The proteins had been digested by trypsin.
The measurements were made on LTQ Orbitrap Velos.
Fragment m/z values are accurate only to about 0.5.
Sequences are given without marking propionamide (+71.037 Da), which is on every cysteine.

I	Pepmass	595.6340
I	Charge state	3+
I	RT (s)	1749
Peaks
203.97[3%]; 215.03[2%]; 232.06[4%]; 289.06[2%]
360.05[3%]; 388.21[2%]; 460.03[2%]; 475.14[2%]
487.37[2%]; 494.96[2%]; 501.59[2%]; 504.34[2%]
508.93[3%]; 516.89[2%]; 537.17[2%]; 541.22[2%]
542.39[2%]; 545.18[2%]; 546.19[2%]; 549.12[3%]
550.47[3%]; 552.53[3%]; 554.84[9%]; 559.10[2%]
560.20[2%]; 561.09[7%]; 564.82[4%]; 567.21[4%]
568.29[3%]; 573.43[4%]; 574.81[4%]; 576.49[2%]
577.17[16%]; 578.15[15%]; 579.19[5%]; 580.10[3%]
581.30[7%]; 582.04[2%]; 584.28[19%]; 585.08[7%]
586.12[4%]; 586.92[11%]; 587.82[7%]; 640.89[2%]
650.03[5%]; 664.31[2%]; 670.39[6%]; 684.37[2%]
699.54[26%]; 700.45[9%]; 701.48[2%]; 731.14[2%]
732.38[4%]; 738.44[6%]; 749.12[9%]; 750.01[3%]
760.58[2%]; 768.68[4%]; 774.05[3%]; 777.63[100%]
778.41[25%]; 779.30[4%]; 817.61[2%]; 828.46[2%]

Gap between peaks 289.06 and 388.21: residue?
Gap: 99.15 | Match: valine (V) | Residue mass: 99.07

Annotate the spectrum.
232.06 -> b2, 289.06 -> b3, 388.21 -> b4, 699.54 -> y11^2+, 749.12 -> y12^2+, 777.63 -> y13^2+

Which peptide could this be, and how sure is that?
GCGVVEFKDEEFVKK [98%]